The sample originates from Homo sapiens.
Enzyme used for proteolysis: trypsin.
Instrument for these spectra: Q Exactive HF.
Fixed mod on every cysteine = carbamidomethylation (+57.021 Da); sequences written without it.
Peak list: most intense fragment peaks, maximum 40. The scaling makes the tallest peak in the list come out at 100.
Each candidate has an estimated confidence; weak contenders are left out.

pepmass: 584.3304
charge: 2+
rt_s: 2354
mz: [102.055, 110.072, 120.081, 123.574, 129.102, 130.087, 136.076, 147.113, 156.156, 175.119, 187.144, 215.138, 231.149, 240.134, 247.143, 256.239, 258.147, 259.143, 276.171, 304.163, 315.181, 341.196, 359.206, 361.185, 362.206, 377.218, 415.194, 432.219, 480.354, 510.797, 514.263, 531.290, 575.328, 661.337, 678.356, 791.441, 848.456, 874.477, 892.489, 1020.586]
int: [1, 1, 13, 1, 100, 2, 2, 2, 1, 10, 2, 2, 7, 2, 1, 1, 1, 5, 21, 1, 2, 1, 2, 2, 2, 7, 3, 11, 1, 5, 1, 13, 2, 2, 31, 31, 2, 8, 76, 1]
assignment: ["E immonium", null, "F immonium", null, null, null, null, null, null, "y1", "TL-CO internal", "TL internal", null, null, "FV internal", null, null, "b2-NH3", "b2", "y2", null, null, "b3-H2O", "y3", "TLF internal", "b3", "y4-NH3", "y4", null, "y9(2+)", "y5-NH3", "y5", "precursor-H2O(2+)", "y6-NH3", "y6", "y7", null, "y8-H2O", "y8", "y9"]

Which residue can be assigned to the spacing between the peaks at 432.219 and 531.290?
The difference is 99.071, which corresponds to valine (V), residue mass 99.068.

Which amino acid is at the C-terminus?
R = arginine.

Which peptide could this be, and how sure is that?
FKTLFVAGER (99%)